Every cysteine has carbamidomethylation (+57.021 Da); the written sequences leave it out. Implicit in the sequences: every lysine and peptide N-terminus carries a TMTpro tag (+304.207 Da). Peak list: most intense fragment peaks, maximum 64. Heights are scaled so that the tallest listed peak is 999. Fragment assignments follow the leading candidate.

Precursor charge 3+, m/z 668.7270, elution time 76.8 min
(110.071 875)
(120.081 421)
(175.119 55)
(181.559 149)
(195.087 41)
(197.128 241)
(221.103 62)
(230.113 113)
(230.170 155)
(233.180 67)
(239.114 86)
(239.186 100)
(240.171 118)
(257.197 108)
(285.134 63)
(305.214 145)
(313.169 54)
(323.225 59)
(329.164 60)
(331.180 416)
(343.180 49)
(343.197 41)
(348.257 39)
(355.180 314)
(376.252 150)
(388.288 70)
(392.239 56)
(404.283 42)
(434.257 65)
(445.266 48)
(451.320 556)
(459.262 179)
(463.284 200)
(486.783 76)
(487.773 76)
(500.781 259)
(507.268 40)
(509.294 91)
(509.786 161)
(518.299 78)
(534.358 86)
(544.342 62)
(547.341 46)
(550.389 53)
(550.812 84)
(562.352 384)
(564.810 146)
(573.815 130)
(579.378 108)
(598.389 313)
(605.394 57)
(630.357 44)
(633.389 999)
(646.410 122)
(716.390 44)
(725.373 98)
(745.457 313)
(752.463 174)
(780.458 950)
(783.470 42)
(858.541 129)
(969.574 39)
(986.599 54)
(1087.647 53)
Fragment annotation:
110.071	imm(H)
120.081	imm(F)
221.103	internal HT-H2O
230.113	internal TQ
239.114	internal HT
285.134	internal FH
305.214	whole tag
343.197	internal TQL
348.257	a1+
376.252	b1+
451.320	y1+
459.262	b6++
463.284	b2+
500.781	b7-H2O++
509.786	b7++
534.358	a3+
544.342	b3-H2O+
562.352	b3+
564.810	b8-H2O++
573.815	b8++
598.389	y2+
605.394	a4+
630.357	b9++
633.389	b4+
745.457	y3+
752.463	a5+
780.458	b5+
858.541	y4+
969.574	y5-NH3+
986.599	y5+
1087.647	y6+
Best candidate: ASVAFHTQLFFK
Assignment confidence: 99%
Other possibilities: none close
Intensity explained: 69%
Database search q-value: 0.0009
Protein match: Exosome complex exonuclease RRP44 (DIS3, Q9Y2L1)
Protein positions: 830-841
Measured neutral mass: 2003.159 Da

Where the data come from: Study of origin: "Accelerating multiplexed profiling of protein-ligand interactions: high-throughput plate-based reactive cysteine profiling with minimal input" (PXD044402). The biological material was derived from Homo sapiens. The study develops a plate-based, low-input, 18-plex TMT reactive cysteine profiling platform and uses it to screen electrophile libraries and covalent drugs for cysteine engagement in native human cell proteomes. Compound-treated lysates are labelled with a desthiobiotin iodoacetamide probe, multiplexed with TMT, enriched on streptavidin and analysed by LC-MS/MS. The sample: strain: HEK293T; material: cell lysate; extract: DBIA-labelled cysteine peptides, streptavidin enrichment. The proteins were cleaved with trypsin. The instrument in this experiment was Orbitrap Eclipse; ions were fragmented by HCD.